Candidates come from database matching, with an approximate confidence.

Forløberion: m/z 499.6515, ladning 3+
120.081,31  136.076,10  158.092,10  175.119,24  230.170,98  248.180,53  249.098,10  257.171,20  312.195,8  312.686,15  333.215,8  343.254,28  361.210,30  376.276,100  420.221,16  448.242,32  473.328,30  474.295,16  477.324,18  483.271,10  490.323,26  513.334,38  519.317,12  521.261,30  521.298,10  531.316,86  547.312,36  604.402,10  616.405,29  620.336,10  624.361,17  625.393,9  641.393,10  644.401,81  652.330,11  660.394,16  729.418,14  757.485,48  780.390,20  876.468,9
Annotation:
ion	m/z
cleaved tag	230.170
y2(2+)	257.171
y3-NH3(2+)	312.686
a1	333.215
b1	361.210
y1	376.276
b2	474.295
y2	513.334
b3	531.316
a4	616.405
y3-NH3	624.361
y3	641.393
b4	644.401
b5	757.485
Plausible peptides:
1) [+229.1629]-MLGILVQHK[+229.1629] (0.99)
Mods: a TMT 6/10/11-plex tag on the N-terminus and a TMT 6/10/11-plex tag on K9 | Elemental formula: C63[13C]8H123N15[15N]2O15S | Monoisotopic mass: 1495.9314 Da | Precursor error: +0.8 ppm | Share of listed intensity explained: 55% | Protein match: D-glutamate cyclase, mitochondrial (DGLUCY, Q7Z3D6) | Species: Homo sapiens | Neutral mass: 1495.933 Da | Order not shown by the fragments: none

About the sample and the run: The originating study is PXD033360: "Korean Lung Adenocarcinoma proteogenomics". Organism(s): Homo sapiens. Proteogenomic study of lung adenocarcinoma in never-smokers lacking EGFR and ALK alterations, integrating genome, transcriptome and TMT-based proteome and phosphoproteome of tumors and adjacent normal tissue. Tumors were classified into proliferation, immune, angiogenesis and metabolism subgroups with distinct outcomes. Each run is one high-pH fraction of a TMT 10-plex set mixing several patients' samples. Sample conditions: material: lung tissue; clinical group: never-smoker lung adenocarcinoma without EGFR or ALK alteration; extract: tryptic peptides, high-pH reversed-phase fraction, global proteome; fraction: 10. Proteins were digested with trypsin. Tandem mass spectra were obtained on Q Exactive by means of HCD fragmentation.